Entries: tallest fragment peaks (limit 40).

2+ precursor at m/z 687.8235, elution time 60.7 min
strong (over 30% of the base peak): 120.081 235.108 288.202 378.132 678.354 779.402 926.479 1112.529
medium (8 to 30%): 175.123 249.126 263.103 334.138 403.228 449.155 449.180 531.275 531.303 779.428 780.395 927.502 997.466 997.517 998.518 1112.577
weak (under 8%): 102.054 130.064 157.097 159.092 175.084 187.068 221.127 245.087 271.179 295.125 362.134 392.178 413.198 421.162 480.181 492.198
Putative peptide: DFDAFTFQDLR [99%]
PTMs: none
Calculated monoisotopic mass: 1373.6252 Da
Cleavages seen: 7 of 10
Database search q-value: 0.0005
Measured neutral mass: 1373.632 Da
Annotated peaks: 120.081: imm. F, 235.108: a2, 263.103: b2, 271.179: y2-NH3, 288.202: y2, 334.138: int FDA, 378.132: b3, 403.228: y3, 678.354: y5, 779.402: y6, 926.479: y7, 997.517: y8, 998.518: y8 iso1, 1112.529: y9

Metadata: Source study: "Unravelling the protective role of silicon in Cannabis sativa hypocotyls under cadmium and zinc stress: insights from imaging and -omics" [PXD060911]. This one is from Cannabis sativa. Experimental condition: material: hypocotyl; treatment: cadmium + silicon. Digest: trypsin. Acquired on TripleTOF 6600 with CID.